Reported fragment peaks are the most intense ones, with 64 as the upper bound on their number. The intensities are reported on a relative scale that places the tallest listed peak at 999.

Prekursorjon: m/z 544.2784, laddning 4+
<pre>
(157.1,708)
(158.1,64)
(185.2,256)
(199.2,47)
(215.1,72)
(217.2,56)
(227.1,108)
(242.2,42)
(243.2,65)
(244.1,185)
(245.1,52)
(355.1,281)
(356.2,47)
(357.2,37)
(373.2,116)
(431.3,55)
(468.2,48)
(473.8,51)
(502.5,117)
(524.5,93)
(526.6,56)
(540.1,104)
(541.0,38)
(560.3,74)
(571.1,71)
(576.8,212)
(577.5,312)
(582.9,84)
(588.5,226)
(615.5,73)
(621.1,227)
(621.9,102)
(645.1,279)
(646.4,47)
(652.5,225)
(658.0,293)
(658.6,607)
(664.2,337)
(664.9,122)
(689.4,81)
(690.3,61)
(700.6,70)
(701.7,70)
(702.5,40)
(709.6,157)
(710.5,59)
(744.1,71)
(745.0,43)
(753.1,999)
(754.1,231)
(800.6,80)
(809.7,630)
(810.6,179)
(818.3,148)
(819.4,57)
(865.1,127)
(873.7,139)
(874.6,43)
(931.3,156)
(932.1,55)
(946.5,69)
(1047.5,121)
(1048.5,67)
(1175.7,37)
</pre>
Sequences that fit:
1. ALEDQLSEIKTKEEEQQR - very strong
Modified residues: none
Error: -0.8 ppm
Explained intensity: 54%
Source protein: Myosin-1 (MYH1, P12882)
Residues: 1255-1272
Measured neutral mass: 2173.084 Da
Stretches of unproven order: A1-L2, Q16-R18
Peak annotations: {"157.1": "a2 or y1-H2O", "185.2": "b2", "431.3": "y3", "473.8": "y7^2", "502.5": "y12^3", "524.5": "y8^2", "560.3": "y4", "582.9": "y14^3", "588.5": "y9^2", "621.1": "y15^3", "645.1": "y10^2", "664.2": "y16^3", "689.4": "y5", "709.6": "y11^2", "753.1": "y12^2", "800.6": "y13-H2O^2", "809.7": "y13^2", "818.3": "y6", "819.4": "y6 13C", "873.7": "y14^2", "931.3": "y15^2", "946.5": "y7", "1047.5": "y8", "1048.5": "y8 13C", "1175.7": "y9"}

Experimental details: The sample was prepared from Homo sapiens. Experimental condition: material: skeletal muscle biopsy; clinical group: healthy (no neuromuscular disorder); extract: whole tissue protein lysate, tryptic digest. The proteins were cleaved with trypsin. MS instrument: Orbitrap Fusion Lumos | fragmentation: HCD. MS2 resolution: low (0.5 m/z tolerance).